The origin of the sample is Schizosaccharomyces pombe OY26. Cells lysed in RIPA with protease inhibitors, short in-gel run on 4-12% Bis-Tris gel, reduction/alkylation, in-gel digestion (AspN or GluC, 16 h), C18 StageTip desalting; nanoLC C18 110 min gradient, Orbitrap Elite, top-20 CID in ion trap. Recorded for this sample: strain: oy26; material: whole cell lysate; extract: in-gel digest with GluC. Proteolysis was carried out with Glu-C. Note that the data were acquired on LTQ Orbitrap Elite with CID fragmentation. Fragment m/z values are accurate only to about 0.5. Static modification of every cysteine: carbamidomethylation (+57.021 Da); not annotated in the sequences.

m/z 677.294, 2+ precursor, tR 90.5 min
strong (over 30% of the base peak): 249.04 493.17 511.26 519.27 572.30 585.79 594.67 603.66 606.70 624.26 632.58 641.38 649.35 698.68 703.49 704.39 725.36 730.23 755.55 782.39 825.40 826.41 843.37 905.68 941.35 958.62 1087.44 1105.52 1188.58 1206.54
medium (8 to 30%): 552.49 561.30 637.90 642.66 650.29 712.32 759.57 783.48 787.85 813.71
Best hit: VDADGNGTIDFTE
Est. probability: 99%
Close rivals: none
Molecular formula: C56H84N14O25
Theoretical neutral mass: 1352.5732 Da
Matched intensity: 45%
Backbone bonds with an ion: 6 of 12
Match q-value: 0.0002
Protein's organism: Schizosaccharomyces pombe
Observed mass: 1352.573 Da
Order taken from the database: V1-N6, D10-F11
Assignments: y2 (249.04), y4 (511.26), b6 (572.30), y5 (624.26), b8-H2O (712.32), y6 (725.36), b8 (730.23), y7 (782.39), y7 M+1 (783.48), b9-H2O (825.40), b9-H2O M+1 (826.41), b9 (843.37), b11 (1105.52), b12-H2O (1188.58), b12 (1206.54)